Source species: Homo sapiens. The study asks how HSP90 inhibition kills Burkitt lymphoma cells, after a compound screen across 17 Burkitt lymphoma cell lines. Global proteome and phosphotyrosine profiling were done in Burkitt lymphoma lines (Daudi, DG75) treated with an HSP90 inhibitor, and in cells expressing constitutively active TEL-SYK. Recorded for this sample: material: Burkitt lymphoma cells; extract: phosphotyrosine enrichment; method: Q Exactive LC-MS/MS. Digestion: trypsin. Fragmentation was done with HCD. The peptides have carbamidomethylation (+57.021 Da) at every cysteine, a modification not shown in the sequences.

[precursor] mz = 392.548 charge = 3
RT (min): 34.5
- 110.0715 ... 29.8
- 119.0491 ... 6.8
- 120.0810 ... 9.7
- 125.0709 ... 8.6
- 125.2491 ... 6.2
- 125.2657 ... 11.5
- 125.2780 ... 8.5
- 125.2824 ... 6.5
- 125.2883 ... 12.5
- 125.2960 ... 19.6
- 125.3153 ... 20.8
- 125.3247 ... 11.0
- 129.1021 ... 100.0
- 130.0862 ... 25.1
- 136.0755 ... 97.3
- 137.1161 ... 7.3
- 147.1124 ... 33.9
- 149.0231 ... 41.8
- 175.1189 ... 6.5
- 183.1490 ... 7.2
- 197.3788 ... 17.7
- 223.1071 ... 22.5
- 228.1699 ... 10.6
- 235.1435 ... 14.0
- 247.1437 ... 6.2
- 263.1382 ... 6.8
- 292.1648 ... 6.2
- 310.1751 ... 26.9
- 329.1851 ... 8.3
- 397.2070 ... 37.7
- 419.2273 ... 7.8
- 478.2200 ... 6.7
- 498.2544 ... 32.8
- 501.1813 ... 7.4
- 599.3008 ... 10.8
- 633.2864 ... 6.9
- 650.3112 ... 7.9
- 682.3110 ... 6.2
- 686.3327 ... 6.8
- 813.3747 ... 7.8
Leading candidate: VKVYSTTSYK
Conf.: 99%
Molecular formula: C54H86N12O17
Explained intensity: 53%
Backbone bonds with an ion: 7 of 9
Measured neutral mass: 1174.622 Da
Order not fixed by the main ion series: V1-K2, V3-Y4
Fragment assignments: y1 = 147.1124 | y2 = 310.1751 | y3 = 397.2070 | y4 = 498.2544 | y5 = 599.3008 | y6 = 686.3327 | b2 = 228.1699 | y1-H2O = 129.1021 | y1-NH3 = 130.0862 | y2-H2O = 292.1648 | immonium Y = 136.0755